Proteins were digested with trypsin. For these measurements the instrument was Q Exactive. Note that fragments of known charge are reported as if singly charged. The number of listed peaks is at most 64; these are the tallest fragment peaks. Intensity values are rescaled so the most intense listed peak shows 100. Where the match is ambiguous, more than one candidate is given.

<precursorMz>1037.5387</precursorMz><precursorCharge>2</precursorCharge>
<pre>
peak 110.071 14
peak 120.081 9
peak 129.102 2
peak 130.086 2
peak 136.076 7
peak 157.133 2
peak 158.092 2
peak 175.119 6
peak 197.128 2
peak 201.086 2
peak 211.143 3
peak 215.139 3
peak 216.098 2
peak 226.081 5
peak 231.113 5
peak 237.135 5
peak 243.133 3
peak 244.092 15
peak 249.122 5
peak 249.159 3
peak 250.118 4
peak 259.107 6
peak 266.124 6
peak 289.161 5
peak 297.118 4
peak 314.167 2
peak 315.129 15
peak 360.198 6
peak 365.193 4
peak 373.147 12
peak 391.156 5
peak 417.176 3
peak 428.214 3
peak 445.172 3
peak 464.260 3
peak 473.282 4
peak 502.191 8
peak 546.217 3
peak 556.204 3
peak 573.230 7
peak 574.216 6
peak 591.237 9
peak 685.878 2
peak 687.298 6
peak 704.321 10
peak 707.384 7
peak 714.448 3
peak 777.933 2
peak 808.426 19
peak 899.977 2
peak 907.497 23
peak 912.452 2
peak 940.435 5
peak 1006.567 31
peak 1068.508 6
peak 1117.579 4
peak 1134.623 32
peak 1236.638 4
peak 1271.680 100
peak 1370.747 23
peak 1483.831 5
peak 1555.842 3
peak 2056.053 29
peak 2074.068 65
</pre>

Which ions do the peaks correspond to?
{"1271.680": "y(12)", "2074.068": "precursor", "1134.623": "y(11)", "1006.567": "y(10)", "1370.747": "y(13)", "907.497": "y(9)", "808.426": "y(8)", "315.129": "int NEA", "244.092": "int NE", "110.071": "imm(H)", "373.147": "b(3)-H2O", "704.321": "b(6)", "120.081": "imm(F)", "591.237": "b(5)", "502.191": "b(4)-H2O", "136.076": "imm(Y)", "573.230": "b(5)-H2O", "707.384": "y(7)", "259.107": "b(2)-H2O", "1068.508": "b(9)", "360.198": "y(4)", "574.216": "b(5)-NH3", "175.119": "y(1)", "266.124": "int HQ", "687.298": "b(6)-NH3", "289.161": "y(3)", "1483.831": "y(14)", "249.122": "a(2)", "391.156": "b(3)", "237.135": "int VH", "226.081": "int NE-H2O", "365.193": "int VHQ", "297.118": "int NEA-H2O", "473.282": "y(5)", "428.214": "int NEAL", "464.260": "int VHQV", "314.167": "int EAL", "777.933": "y(15)^2", "201.086": "int EA", "216.098": "int NE-CO", "158.092": "y(1)-NH3", "685.878": "y(13)^2"}

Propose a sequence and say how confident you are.
EFNEALVHQVVTAYLAGGR
Match confidence: near certain, 98%

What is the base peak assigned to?
The m/z 1271.680 peak is y(12), meaning the last 12 residues (HQVVTAYLAGGR), charge 1+.

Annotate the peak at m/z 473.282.
The peak at m/z 473.282 comes from y(5), that is, the last 5 residues (LAGGR), charge 1+.

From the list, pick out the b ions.
b3, b5, b6 and b9.